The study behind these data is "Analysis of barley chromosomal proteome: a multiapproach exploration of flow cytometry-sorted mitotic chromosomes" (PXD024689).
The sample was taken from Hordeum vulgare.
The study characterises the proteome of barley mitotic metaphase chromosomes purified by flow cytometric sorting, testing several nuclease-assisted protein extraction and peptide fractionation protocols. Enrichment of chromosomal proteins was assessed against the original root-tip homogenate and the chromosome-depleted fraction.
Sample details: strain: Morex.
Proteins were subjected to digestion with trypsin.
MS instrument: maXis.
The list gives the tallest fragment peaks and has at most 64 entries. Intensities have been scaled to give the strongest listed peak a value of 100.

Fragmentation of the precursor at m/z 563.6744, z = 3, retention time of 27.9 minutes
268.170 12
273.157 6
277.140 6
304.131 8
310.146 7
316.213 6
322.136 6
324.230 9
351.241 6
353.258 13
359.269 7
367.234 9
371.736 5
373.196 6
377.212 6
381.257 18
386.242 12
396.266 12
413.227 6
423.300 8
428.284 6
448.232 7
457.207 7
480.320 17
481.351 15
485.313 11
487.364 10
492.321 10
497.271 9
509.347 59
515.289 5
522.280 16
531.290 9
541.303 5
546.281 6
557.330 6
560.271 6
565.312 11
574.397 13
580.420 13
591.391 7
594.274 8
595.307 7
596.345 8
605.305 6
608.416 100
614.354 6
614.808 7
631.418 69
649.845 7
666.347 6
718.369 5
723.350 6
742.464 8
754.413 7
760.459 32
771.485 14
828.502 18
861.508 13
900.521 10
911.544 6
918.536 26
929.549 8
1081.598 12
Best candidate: KGPLIVYGTEGSKIVK
How sure: very strong
Molecular formula: C78H133N19O22
Precursor mass error: +8.3 ppm
Matched intensity: 63%
Bonds covered: 10 of 15
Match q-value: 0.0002
Neutral mass: 1688.001 Da
Order taken from the database: K1-L4, I14-K16
Annotated peaks:
273.157 → internal GSK
316.213 → y6^2+
324.230 → internal PLI
359.269 → y3
371.736 → y7-18^2+
386.242 → b7^2+
396.266 → b4
423.300 → internal PLIV
481.351 → a5
487.364 → y4
492.321 → b5-17
509.347 → b5
541.303 → y10^2+
574.397 → y5
580.420 → a6
591.391 → b6-17
608.416 → b6
631.418 → y6
760.459 → y7
771.485 → b7
828.502 → b8
861.508 → y8
900.521 → y9-18
911.544 → b9-18
918.536 → y9
929.549 → b9
1081.598 → y10